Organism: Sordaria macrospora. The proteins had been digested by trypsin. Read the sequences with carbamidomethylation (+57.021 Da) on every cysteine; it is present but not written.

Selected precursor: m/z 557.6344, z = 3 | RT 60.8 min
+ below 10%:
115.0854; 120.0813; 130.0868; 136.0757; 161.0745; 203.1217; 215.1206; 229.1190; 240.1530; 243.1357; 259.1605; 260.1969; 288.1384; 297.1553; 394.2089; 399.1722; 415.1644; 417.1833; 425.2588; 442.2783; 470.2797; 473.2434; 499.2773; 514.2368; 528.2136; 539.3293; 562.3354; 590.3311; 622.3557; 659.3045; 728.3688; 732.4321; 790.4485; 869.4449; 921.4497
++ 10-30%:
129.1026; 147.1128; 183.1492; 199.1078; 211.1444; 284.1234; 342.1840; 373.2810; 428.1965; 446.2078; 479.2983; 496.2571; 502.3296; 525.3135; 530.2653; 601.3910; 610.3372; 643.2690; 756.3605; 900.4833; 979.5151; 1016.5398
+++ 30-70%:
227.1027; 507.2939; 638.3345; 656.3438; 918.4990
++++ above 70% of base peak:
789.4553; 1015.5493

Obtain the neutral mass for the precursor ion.
1669.881 Da [(m/z − 1.00728) × 3].

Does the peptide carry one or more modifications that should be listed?
No modification to report.

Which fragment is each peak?
129.1026 [y1-H2O+], 130.0868 [y1-NH3+], 147.1128 [y1+], 183.1492 [internal-PI-CO], 199.1078 [internal-PE-CO], 211.1444 [internal-PI], 227.1027 [internal-PE], 229.1190 [internal-VE], 243.1357 [internal-EL], 260.1969 [y2+], 284.1234 [internal-PEG], 288.1384 [internal-GMV], 297.1553 [b3-H2O+], 342.1840 [internal-PIM], 373.2810 [y3+], 394.2089 [b4-H2O+], 415.1644 [internal-MPEG], 417.1833 [internal-EGMV], 470.2797 [internal-KPIM], 473.2434 [internal-MVEL], 499.2773 [y9-H2O++], 507.2939 [b5-H2O+], 514.2368 [internal-PEGMV], 601.3910 [y5+], 638.3345 [b6-H2O+], 656.3438 [b6+], 732.4321 [y6+], 789.4553 [y7+], 900.4833 [y8-H2O+], 918.4990 [y8+], 921.4497 [b9-H2O+], 1015.5493 [y9+]

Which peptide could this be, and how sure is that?
EGKPIMPEGMVELIK
Confidence in the match: 99%

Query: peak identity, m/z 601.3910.
m/z 601.3910 is assigned as y5+, that is, the last 5 residues (VELIK), charge 1+.

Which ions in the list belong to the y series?
y1, y2, y3, y5, y6, y7, y8 and y9.